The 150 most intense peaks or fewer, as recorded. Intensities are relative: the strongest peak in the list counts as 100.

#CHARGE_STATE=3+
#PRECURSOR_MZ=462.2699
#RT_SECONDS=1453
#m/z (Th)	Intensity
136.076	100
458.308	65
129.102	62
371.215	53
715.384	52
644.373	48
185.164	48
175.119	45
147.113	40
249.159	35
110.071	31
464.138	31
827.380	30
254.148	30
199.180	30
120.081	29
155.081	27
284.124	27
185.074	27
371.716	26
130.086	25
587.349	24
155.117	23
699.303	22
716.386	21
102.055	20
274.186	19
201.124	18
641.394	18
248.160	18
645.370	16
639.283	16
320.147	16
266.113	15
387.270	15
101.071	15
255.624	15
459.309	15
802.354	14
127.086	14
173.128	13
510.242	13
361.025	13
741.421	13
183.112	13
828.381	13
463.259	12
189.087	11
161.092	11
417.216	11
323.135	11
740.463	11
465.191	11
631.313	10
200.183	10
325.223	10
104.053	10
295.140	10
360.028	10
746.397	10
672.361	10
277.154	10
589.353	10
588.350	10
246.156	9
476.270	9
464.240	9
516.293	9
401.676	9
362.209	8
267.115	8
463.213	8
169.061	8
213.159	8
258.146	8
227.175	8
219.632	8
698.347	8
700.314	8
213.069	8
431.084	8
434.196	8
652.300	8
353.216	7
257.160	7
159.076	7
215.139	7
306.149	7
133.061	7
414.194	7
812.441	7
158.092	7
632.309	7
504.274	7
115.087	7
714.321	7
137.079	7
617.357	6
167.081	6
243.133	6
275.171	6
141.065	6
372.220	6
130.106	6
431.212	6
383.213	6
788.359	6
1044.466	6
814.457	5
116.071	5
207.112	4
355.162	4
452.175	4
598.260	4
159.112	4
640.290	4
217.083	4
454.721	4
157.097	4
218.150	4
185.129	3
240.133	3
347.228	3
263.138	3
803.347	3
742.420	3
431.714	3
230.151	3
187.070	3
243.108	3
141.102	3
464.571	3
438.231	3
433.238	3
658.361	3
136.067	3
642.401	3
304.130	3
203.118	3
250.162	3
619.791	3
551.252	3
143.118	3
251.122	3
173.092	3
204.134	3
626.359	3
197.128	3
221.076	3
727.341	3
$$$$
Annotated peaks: 175.119 y1 +R, 246.156 y2 +A, 458.308 y4 +LV, 587.349 y5 +E, 201.124 b2 +TV, 417.216 b4 +IC, 644.373 b6 +KV, 371.215 b7++ +P, 158.092 y1-NH3, 183.112 b2-H2O, 173.128 a2, 254.148 int. VPG, 266.113 int. PGE-H2O, 284.124 int. PGE, 325.223 int. KVP, 102.055 Imm-E, 371.716 b7++ M+1, 372.220 b7++ M+2, 459.309 y4 M+1, 588.350 y5 M+1, 645.370 b6 M+1
Sequence: TVICKVPGELVAR (almost certain, 99%)
Mass error: -2.1 ppm
Explained intensity: 25%
Bond coverage: 8 of 12
Source protein: Isoform 4 of Zinc finger and BTB domain-containing protein 10 (ZBTB10, Q96DT7-4)
Protein positions: 11-23
Taxon: Homo sapiens
Measured neutral mass: 1383.788 Da
Residues whose order the peaks leave open: T1-V2, I3-C4, K5-V6, L10-V11

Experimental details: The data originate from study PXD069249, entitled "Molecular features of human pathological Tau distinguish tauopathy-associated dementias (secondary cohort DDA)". Source species: Homo sapiens. Recorded for this sample: material: brain tissue, Brodmann area 39; extract: sarkosyl-insoluble fraction; clinical group: progressive supranuclear palsy. Digestion was done with trypsin. Tandem mass spectra were obtained on Q Exactive HF by means of HCD fragmentation.